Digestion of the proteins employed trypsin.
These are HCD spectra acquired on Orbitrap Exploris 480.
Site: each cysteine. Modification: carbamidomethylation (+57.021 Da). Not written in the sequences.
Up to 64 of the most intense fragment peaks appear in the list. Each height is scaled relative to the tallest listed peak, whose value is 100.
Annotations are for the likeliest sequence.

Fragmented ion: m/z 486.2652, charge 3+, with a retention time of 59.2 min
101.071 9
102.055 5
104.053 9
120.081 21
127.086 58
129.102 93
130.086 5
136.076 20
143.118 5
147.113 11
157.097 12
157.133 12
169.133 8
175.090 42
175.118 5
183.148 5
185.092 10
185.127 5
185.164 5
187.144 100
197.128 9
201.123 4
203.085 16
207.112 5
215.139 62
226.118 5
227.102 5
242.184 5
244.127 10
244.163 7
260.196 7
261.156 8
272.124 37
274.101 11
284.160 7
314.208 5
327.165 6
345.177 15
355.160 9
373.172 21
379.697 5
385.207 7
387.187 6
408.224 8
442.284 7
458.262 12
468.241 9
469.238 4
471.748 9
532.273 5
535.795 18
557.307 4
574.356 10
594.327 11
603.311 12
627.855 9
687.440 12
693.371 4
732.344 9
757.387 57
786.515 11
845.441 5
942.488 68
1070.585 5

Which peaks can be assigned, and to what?
532.273 (y_4); 603.311 (y_5); 845.441 (y_7); 942.488 (y_8); 471.748 (y_8++); 1070.585 (y_9); 535.795 (y_9++); 627.855 (y_11++); 693.371 (y_12++); 203.085 (b_2); 175.090 (a_2); 102.055 (immonium E); 104.053 (immonium M)

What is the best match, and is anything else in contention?
AMAIKPIEAIRDE (99%)

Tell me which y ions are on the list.
y4, y5, y7, y8, y9, y11 and y12.

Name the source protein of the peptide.
ABC transporter, ATP-binding protein (BT_2496, Q8A4V1, Bacteroides thetaiotaomicron), residues 401 to 413 (other genes whose proteins hold it: 9).

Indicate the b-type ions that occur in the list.
b2.